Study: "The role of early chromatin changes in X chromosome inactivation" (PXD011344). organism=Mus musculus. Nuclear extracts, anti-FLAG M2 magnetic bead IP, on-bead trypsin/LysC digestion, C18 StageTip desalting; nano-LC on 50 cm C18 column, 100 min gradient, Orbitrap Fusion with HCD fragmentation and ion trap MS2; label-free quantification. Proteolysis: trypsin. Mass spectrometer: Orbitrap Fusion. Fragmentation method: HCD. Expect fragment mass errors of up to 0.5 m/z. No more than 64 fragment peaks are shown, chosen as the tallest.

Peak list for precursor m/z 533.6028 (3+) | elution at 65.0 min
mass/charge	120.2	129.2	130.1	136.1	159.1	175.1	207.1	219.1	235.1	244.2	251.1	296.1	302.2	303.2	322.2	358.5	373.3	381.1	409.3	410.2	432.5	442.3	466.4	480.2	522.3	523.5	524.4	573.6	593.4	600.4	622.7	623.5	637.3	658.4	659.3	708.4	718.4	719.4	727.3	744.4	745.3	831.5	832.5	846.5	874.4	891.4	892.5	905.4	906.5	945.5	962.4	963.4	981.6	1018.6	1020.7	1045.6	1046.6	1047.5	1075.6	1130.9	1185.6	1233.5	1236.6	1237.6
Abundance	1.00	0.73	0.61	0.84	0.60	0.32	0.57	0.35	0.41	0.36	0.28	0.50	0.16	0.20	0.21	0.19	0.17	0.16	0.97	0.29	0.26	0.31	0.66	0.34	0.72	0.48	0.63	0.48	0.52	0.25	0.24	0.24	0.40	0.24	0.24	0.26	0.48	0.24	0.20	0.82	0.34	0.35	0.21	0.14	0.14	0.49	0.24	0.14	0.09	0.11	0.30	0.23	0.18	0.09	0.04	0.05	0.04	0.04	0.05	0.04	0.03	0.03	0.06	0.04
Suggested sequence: KNEEGWFALSAHIP, 99%
Calculated mass: 1597.7889 Da
Precursor mass error: -1.4 ppm
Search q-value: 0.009
Residues the ladder does not order: K1-E4, G5-W6, S10-A11, H12-P14
Labelled peaks: {"524.4": "y5", "637.3": "y6", "708.4": "y7", "251.1": "b4(2+)", "744.4": "b6", "891.4": "b7", "962.4": "b8", "1075.6": "b9", "1233.5": "b11", "1047.5": "a9", "120.2": "imm. F", "159.1": "imm. W", "745.3": "b6 M+1", "892.5": "b7 M+1", "963.4": "b8 M+1"}